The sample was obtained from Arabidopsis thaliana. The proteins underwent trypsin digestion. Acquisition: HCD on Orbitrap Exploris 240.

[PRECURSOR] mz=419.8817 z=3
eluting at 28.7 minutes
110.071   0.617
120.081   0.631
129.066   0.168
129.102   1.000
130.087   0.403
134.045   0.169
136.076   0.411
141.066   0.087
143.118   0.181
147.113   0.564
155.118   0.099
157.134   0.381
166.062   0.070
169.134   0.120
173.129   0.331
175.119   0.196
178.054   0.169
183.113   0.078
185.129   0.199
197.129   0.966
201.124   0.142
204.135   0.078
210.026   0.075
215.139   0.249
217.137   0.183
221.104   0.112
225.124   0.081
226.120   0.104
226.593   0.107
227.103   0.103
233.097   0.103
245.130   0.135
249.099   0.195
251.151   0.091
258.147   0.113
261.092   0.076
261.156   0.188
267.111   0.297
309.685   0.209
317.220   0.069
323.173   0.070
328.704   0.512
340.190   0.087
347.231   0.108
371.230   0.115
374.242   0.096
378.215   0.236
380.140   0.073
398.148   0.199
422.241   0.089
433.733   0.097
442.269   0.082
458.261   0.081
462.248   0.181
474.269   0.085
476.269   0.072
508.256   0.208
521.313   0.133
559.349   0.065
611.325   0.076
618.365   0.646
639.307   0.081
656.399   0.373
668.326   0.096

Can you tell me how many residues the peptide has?
10 residues long.

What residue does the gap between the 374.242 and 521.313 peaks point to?
The spacing of 147.071 matches phenylalanine (F), whose residue mass is 147.068.

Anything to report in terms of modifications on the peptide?
Negative.

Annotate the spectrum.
[(147.113, "y1"), (261.156, "y2"), (374.242, "y3"), (521.313, "y4"), (618.365, "y5"), (309.685, "y5²⁺"), (378.215, "y6²⁺"), (508.256, "y8²⁺"), (129.102, "y1-H2O"), (130.087, "y1-NH3"), (433.733, "y7-H2O²⁺"), (225.124, "b2-H2O"), (215.139, "a2"), (380.140, "int MEH-H2O"), (398.148, "int MEH"), (110.071, "imm(H)"), (120.081, "imm(F)")]

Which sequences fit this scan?
- ELMEHPFLNK - 99%

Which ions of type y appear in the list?
y1, y2, y3, y4, y5, y6 and y8.